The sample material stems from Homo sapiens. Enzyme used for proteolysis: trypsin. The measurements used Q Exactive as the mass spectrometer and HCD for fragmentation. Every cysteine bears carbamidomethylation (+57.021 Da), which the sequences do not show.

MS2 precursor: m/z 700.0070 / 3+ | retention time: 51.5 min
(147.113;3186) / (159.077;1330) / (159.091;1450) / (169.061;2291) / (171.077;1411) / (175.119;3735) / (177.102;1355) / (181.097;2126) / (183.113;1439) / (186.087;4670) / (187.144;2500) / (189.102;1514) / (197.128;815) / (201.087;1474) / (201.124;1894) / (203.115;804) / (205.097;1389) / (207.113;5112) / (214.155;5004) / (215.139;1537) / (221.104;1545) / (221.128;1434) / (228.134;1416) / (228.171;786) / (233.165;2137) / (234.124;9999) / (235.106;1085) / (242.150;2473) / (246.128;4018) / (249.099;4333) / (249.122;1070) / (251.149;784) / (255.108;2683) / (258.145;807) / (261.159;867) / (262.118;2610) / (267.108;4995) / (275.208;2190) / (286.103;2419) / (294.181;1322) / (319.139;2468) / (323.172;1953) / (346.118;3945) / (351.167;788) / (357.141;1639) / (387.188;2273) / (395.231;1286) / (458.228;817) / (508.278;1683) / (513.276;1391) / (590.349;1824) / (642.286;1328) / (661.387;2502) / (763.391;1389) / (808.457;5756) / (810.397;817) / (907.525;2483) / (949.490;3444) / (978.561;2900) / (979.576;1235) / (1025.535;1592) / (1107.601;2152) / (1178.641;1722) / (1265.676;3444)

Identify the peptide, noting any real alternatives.
ANCIDSTASAEAVFASEVKK 0.99

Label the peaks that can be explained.
147.11 y1 | 275.21 y2 | 590.35 y5 | 661.39 y6 | 808.46 y7 | 907.53 y8 | 978.56 y9 | 1107.60 y10 | 1178.64 y11 | 1265.68 y12 | 186.09 b2 | 346.12 b3 | 169.06 b2-17 | 387.19 ASEV internal

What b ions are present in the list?
b2 and b3.

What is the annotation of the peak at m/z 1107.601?
m/z 1107.601 is assigned as y10, that is, the last 10 residues (EAVFASEVKK), charge 1+.

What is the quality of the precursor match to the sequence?
The m/z should be 700.0089 in theory, so the error is -2.7 ppm.